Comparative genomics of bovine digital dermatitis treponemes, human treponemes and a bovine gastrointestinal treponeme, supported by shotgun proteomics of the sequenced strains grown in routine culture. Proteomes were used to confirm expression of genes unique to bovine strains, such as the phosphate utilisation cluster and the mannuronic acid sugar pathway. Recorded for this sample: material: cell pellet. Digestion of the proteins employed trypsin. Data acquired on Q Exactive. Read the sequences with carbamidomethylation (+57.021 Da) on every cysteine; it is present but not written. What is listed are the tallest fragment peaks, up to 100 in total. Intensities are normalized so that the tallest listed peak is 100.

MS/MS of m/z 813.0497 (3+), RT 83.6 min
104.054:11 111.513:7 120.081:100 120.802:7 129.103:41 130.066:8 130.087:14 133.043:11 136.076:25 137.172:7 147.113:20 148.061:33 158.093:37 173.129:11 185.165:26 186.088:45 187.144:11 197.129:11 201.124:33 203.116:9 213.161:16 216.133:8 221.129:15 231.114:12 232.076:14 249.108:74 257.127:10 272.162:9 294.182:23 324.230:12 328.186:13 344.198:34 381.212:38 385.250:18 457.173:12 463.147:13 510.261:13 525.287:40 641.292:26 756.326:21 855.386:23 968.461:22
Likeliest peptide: FTLAFMCAQGQDVLVDMESFK, probable, 90%
Mods: only the fixed ones
Monoisotopic mass: 2436.1164 Da
Precursor error: +4.5 ppm
Intensity explained: 64%
Bonds covered: 8 of 20
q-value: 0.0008
Source protein: Valine--tRNA ligase (valS, A0A0B7H1N8)
Position in protein: 563-583
Measured neutral mass: 2436.127 Da
Ion assignments:
147.113,y1
294.182,y2
381.212,y3
510.261,y4
641.292,y5
756.326,y6
855.386,y7
968.461,y8
129.103,y1-H2O
130.087,y1-NH3
231.114,b2-H2O
344.198,b3-H2O
221.129,a2
158.093,int(QG-CO)
185.165,int(VL-CO)
186.088,int(QG)
213.161,int(VL)
232.076,int(CA)
257.127,int(AQG)
328.186,int(DVL)
463.147,int(DMES)
104.054,Imm-M
120.081,Imm-F
133.043,Imm-C(cam)